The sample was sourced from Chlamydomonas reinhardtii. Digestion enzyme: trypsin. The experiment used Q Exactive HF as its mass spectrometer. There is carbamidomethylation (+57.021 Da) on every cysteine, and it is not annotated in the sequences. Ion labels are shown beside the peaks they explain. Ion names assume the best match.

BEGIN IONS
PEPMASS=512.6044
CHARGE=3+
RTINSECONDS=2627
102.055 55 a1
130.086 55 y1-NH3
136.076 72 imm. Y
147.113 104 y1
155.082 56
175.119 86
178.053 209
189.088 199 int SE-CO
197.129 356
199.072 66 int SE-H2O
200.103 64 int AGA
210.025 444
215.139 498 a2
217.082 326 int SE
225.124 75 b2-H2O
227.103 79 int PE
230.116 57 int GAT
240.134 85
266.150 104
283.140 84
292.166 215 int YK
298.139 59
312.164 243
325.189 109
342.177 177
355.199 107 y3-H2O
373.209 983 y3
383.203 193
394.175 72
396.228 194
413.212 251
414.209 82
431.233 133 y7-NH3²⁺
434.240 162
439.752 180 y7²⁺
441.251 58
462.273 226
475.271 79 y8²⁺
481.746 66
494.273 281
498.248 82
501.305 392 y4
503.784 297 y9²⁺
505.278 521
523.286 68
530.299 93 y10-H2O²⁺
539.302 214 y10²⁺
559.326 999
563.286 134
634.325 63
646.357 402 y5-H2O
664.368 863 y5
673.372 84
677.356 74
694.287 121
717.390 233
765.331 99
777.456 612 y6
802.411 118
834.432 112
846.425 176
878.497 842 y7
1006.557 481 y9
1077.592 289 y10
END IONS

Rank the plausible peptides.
{"EISEAGATLYKPEK": 0.99}

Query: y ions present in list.
y1, y3, y4, y5, y6, y7, y8, y9 and y10.

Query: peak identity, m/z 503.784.
The peak at m/z 503.784 belongs to y9²⁺, i.e. the last 9 residues (GATLYKPEK), charge 2+.

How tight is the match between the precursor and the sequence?
Against the calculated m/z of 512.6032, the error is +2.3 ppm.

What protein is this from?
3-dehydrosphinganine reductase (CHLRE_17g702750v5, A0A2K3CP34), residues 216 to 229.